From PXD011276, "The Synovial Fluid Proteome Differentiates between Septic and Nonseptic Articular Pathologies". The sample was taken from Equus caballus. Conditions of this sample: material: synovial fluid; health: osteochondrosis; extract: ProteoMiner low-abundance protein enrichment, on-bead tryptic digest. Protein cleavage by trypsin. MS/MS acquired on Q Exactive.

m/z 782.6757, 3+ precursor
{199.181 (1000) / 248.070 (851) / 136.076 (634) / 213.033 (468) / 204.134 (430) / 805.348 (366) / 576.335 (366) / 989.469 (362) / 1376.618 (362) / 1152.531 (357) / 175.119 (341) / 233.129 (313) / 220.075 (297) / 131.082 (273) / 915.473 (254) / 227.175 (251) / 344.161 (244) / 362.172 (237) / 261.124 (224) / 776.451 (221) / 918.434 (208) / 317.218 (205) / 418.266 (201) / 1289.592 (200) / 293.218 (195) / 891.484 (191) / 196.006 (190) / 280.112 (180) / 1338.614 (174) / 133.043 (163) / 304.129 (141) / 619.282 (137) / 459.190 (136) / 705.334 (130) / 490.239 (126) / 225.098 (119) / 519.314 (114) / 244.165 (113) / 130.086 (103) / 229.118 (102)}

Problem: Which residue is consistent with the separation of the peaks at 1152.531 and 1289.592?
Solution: Here the gap is 137.061, a match for histidine (H) with its residue mass of 137.059.

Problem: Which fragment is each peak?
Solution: y1 +R = 175.12, y3 +WE = 490.24, y4 +E = 619.28, y6 +GE = 805.35, y7 +I = 918.43, y8 +A = 989.47, y9 +Y = 1152.53, y10 +H = 1289.59, y11 +S = 1376.62, b2 +SC(cam) = 248.07, a2 = 220.08, internal PYT-H2O = 344.16, internal PYT = 362.17, imm C(cam) = 133.04, imm Y = 136.08

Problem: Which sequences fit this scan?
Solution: SC(cam)FDPYTVSHYAIGEEWER (99%)

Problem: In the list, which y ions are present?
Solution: y1, y3, y4, y6, y7, y8, y9, y10 and y11.

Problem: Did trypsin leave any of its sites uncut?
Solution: No, none.

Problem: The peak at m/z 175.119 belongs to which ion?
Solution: The signal at m/z 175.119 is annotated y1: the last residue (R), charge 1+.

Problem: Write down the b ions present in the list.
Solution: b2.